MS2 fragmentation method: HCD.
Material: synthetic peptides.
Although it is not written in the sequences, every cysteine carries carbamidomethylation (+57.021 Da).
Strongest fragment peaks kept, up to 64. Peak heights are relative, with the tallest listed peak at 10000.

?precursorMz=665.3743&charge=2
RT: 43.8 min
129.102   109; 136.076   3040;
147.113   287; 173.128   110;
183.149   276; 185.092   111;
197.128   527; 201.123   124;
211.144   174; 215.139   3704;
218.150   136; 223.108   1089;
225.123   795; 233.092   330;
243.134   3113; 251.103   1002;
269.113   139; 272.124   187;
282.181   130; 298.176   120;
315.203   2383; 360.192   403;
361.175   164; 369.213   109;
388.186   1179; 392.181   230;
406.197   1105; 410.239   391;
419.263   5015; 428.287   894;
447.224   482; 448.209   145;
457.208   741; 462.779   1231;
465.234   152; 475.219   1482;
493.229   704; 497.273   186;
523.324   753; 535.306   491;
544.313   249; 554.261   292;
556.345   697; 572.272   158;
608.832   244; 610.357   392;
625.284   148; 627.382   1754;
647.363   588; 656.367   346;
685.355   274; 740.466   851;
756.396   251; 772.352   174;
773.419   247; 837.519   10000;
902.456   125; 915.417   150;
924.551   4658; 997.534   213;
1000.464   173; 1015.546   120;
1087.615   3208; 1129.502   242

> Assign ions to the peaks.
y1-H2O = 129.102; Imm-Y = 136.076; y1 = 147.113; internal-PL-CO = 183.149; internal-SP = 185.092; y2-NH3 = 201.123; internal-PL = 211.144; a2 = 215.139; y2 = 218.150; internal-YS-CO = 223.108; b2-H2O = 225.123; internal-YS-H2O = 233.092; b2 = 243.134; internal-YS = 251.103; internal-PLA = 282.181; y3-NH3 = 298.176; y3 = 315.203; internal-SPLA = 369.213; b3-H2O = 388.186; b3 = 406.197; internal-PLAQ = 410.239; y8++ = 419.263; y4 = 428.287; y9++ = 462.779; a4 = 465.234; b4-H2O = 475.219; b4 = 493.229; internal-PLAQL = 523.324; y10-H2O++ = 535.306; y10++ = 544.313; y5 = 556.345; b5-H2O = 572.272; y6-NH3 = 610.357; y6 = 627.382; parent-H2O++ = 656.367; b6-H2O = 685.355; y7 = 740.466; b7-H2O = 756.396; y8 = 837.519; b8 = 902.456; y9 = 924.551; b9-H2O = 997.534; b9 = 1015.546; y10 = 1087.615

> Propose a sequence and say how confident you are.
{"ELYSPLAQLPAK": "confident"}

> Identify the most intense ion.
The ion observed at m/z 837.519 is y8. It represents the last 8 residues (PLAQLPAK), charge 1+.

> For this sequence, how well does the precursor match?
Error in ppm: 0.0 (calculated m/z 665.3743).